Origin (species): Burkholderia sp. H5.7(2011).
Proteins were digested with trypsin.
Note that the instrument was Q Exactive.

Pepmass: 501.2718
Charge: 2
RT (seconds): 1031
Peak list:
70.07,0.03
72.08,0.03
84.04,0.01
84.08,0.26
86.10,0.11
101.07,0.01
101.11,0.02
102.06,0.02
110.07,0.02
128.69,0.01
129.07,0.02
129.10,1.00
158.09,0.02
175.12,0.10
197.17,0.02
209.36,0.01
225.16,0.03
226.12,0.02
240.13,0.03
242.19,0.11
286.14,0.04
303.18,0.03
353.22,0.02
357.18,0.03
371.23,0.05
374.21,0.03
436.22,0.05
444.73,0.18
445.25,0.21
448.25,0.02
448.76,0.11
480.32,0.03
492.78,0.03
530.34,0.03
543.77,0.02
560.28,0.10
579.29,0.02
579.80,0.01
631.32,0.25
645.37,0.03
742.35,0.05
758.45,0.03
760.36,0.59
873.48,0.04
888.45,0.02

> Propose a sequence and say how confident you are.
LKEADAAGAR (confident, 99%)

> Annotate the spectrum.
84.04 (immonium E-18), 84.08 (immonium K-17), 86.10 (immonium L/I), 101.07 (internal AG-28), 101.11 (immonium K), 102.06 (immonium E), 129.07 (internal AG), 158.09 (y1-17), 175.12 (y1), 225.16 (b2-17), 242.19 (b2), 303.18 (y3), 353.22 (b3-18), 371.23 (b3), 374.21 (y4), 436.22 (y9-17(2+)), 444.73 (y9(2+)), 445.25 (y5), 560.28 (y6), 631.32 (y7), 742.35 (y8-18), 760.36 (y8), 888.45 (y9)